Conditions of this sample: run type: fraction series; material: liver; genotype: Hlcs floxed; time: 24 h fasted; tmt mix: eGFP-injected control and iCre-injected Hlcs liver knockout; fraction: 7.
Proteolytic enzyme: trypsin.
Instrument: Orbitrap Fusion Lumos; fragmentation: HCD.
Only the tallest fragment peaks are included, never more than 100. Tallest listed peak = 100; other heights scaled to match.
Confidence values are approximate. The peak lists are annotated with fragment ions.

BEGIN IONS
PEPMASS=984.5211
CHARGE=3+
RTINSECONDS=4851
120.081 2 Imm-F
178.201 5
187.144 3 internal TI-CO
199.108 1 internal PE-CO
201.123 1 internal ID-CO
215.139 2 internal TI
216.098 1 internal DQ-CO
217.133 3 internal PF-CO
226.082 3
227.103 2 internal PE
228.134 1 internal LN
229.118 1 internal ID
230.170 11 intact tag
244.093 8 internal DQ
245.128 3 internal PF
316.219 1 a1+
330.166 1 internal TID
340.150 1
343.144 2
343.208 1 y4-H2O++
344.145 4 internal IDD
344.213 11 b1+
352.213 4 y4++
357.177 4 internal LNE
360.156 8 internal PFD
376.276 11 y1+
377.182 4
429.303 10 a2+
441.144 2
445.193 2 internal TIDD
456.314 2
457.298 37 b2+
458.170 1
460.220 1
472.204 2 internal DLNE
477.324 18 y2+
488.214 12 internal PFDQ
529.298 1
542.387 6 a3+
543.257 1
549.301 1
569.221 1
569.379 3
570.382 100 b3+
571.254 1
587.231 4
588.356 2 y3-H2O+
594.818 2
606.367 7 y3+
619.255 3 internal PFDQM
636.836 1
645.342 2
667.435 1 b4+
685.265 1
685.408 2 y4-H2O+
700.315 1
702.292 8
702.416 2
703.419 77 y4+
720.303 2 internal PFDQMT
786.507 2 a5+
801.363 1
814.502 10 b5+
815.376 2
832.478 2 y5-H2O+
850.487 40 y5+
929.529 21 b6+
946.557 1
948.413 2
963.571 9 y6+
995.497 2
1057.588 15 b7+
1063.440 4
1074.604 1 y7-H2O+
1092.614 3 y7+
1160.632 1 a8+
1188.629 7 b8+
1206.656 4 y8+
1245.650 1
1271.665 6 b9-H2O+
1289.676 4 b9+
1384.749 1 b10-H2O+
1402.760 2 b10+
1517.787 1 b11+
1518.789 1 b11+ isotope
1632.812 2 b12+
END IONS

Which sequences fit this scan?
{"[TMT6plex]-NIIPFDQMTIDDLNEIFPETK[TMT6plex]": 0.99}